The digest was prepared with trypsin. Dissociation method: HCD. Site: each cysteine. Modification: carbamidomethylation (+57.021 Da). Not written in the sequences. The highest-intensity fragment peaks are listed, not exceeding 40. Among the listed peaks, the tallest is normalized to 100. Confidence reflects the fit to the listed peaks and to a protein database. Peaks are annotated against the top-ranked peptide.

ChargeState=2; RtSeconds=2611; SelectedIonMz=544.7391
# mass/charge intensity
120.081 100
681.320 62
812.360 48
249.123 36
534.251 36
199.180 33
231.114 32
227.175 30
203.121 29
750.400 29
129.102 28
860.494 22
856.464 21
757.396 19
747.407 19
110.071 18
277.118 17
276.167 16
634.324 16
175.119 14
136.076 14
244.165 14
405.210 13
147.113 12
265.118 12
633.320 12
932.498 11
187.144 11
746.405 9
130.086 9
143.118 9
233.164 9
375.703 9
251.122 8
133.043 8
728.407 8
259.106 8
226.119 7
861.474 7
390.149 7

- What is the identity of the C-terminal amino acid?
  Arginine, symbol R.

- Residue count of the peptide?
  Number of residues: 8.

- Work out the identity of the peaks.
  y1 at 175.119; y2 at 276.167; y3 at 405.210; y4 at 534.251; y5 at 681.320; y6 at 812.360; b2 at 277.118; b2-H2O at 259.106; b3-H2O at 390.149; a2 at 249.123; immonium F at 120.081

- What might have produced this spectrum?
  EFMFEETR (very strong)

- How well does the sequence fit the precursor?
  From the calculated m/z, 544.7395, an error of -0.7 ppm follows.

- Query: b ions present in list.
  b2.

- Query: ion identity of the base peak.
  The peak at m/z 120.081 is the ion immonium F, which here means the immonium ion of phenylalanine.